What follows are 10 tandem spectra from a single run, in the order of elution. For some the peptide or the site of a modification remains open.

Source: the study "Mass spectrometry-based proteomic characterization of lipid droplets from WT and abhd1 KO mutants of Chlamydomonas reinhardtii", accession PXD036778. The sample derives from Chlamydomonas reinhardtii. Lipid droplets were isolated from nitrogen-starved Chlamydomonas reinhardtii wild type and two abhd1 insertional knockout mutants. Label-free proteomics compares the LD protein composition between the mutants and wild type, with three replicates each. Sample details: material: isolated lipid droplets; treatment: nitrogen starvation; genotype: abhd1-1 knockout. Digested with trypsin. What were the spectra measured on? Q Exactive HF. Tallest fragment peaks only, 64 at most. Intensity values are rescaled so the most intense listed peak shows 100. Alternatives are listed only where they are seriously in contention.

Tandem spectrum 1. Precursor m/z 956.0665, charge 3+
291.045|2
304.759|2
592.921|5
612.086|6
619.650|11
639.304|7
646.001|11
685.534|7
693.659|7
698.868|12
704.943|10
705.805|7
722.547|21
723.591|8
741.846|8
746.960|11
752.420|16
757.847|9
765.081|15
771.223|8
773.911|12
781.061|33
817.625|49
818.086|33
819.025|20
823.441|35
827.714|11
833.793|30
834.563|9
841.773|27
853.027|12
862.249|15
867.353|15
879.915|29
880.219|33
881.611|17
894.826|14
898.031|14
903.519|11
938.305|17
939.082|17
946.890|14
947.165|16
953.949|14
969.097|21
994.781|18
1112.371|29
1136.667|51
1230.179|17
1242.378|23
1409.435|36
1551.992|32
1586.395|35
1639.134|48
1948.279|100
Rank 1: unidentified

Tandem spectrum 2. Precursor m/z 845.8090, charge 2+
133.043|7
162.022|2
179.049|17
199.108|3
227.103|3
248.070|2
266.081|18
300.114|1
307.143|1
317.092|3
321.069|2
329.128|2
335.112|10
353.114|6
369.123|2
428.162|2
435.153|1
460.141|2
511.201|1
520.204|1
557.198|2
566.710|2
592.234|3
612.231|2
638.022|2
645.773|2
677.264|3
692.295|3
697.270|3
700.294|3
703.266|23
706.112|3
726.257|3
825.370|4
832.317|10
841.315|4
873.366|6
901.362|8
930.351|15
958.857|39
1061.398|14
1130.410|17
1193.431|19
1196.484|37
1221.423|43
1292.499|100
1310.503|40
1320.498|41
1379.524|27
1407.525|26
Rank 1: no reliable match

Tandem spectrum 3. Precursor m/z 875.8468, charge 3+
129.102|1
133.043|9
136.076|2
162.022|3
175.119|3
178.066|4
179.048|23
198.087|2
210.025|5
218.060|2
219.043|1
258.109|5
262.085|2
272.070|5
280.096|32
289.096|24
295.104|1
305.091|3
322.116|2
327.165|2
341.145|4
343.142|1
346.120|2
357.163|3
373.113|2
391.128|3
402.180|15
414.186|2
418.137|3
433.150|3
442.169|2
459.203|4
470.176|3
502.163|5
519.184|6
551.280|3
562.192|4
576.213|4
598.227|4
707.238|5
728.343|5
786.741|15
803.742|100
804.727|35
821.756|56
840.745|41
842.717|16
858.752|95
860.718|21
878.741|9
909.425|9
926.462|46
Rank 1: not identified

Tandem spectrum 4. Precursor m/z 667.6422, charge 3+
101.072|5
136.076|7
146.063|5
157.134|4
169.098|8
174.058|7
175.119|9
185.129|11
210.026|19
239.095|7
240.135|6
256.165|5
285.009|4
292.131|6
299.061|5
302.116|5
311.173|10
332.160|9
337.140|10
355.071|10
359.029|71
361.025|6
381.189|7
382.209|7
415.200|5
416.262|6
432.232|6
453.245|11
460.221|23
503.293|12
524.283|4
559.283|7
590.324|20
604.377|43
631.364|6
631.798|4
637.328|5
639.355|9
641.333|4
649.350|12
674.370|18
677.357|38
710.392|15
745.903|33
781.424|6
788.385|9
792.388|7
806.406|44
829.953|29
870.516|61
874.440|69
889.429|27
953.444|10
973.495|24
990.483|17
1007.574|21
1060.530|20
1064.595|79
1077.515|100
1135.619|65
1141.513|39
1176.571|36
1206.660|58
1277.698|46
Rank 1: [Acetyl]-MQPAYQVSTM[Oxidation]ESSSGLAR (99%)
Assignments: imm Q at 101.07; imm Y at 136.08; a1 at 146.06; b1 at 174.06; y1 at 175.12; b2 at 302.12; y4 at 416.26; y5 at 503.29; y6 at 590.32; y7 at 677.36; y8-H2O at 788.39; y8 at 806.41; y10-CH4SO at 990.48; y11-CH4SO at 1077.52; y11 at 1141.51

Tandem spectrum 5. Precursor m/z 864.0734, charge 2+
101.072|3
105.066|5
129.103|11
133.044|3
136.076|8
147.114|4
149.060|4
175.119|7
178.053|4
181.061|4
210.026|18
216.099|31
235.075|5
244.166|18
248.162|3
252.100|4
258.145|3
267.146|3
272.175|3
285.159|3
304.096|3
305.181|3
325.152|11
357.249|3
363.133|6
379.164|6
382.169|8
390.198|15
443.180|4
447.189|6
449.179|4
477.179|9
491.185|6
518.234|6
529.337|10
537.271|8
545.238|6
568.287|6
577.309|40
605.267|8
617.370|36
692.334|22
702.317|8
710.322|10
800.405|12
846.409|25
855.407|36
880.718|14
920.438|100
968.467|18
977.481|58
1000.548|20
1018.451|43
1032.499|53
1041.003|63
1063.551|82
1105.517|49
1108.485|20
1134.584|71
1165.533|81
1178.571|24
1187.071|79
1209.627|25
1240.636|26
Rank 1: unidentified

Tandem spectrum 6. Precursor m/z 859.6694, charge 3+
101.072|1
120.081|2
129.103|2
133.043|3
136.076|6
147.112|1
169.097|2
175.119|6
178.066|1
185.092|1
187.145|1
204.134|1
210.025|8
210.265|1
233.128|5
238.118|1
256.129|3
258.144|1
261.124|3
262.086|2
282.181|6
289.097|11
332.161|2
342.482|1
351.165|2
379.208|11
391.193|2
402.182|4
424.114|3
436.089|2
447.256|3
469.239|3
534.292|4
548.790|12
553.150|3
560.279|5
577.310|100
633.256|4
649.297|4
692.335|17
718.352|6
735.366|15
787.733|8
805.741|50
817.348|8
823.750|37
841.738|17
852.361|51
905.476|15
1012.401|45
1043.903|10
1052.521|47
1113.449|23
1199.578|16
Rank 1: no confident match

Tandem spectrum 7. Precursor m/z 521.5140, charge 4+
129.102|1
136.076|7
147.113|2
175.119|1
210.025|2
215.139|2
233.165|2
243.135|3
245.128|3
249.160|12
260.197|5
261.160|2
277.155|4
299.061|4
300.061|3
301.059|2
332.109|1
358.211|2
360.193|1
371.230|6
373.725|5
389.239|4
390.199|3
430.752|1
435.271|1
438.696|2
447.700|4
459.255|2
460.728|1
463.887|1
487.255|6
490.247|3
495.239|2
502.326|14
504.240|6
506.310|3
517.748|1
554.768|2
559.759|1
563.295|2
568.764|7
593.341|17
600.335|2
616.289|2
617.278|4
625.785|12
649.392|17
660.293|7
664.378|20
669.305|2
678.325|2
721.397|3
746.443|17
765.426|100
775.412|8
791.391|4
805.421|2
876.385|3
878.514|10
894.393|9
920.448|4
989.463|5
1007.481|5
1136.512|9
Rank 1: TDDKRYDLENSPFIELK (99%)
Assignments: y1-H2O at 129.10; imm Y at 136.08; y1 at 147.11; y2 at 260.20; b3 at 332.11; internal PFI at 358.21; y3-H2O at 371.23; y6++ at 373.73; y3 at 389.24; internal FIE at 390.20; b7-H2O++ at 438.70; b7++ at 447.70; internal PFIE at 487.26; b8-H2O++ at 495.24; y4 at 502.33; b8++ at 504.24; b9-H2O++ at 559.76; internal DKRY at 563.30; b9++ at 568.76; internal PFIEL at 600.34; b10-NH3++ at 617.28; b10++ at 625.79; y5 at 649.39; b11-H2O++ at 660.29; b11++ at 669.31; y6 at 746.44; b7-H2O at 876.39; b7 at 894.39; b8-H2O at 989.46; b8 at 1007.48; b9 at 1136.51

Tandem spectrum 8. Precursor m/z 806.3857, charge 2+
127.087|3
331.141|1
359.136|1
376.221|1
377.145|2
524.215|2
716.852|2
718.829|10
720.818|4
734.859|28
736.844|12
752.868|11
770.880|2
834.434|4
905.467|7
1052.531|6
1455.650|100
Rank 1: unknown

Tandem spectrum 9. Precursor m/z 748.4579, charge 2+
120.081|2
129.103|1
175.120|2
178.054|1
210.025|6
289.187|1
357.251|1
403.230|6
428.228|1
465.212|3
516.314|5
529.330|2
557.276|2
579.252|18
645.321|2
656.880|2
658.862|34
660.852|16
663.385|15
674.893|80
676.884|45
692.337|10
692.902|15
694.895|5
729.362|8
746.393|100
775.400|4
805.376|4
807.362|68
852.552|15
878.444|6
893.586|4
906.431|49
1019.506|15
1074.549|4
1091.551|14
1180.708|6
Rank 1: TTLTNLPLITAPIK (45%)
Assignments: y1-H2O at 129.10; y3 at 357.25; y5 at 529.33; y8 at 852.55; y11 at 1180.71

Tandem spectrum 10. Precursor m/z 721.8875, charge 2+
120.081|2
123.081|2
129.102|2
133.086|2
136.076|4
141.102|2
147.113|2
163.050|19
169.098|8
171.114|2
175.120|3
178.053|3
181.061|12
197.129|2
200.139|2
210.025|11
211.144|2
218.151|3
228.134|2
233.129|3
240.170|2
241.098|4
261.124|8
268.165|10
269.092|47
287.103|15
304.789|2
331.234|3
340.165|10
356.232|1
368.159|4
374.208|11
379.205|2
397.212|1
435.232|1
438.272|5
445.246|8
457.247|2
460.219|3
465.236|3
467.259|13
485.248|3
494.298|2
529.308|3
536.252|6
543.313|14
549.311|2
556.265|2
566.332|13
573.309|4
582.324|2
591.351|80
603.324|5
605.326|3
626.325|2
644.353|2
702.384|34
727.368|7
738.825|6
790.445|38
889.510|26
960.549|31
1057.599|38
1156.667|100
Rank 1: no peptide assigned